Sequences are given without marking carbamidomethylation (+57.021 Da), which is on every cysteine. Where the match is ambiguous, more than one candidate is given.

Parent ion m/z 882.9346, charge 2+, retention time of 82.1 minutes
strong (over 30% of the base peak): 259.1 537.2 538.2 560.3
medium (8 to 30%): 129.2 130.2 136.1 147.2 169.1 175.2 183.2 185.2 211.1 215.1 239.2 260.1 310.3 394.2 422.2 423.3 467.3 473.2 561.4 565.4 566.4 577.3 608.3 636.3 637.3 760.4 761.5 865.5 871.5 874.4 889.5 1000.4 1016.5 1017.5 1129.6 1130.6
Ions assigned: 129.2 (y1-H2O); 136.1 (imm(Y)); 147.2 (y1); 259.1 (b2); 394.2 (a3); 422.2 (b3); 423.3 (y3); 537.2 (b4); 538.2 (b4 M+1); 560.3 (y4); 565.4 (y9++); 608.3 (a5); 636.3 (b5); 760.4 (y6); 871.5 (y7-NH3); 1016.5 (y8); 1129.6 (y9)
Suggested sequence: (pyro)-QM(ox)YDVLQQSIHYLK
Confidence: firm, 99%
Modifications: cyclisation to pyroglutamate on the N-terminus and oxidation on M2 | Monoisotopic mass: 1763.8553 Da | Mass error: -0.3 ppm | Intensity explained: 55% | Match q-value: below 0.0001 | Measured neutral mass: 1763.855 Da | Order not shown by the fragments: Q1-M2, S9-I10, Y12-L13

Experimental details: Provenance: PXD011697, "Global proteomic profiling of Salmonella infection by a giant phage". Sample: Salmonella phage SPN3US. Experimental condition: material: cells; medium: M9CA medium with glucose. Protease for the digest: trypsin. Mass spectrometer used: Orbitrap Fusion Lumos. Fragment m/z values are accurate only to about 0.5.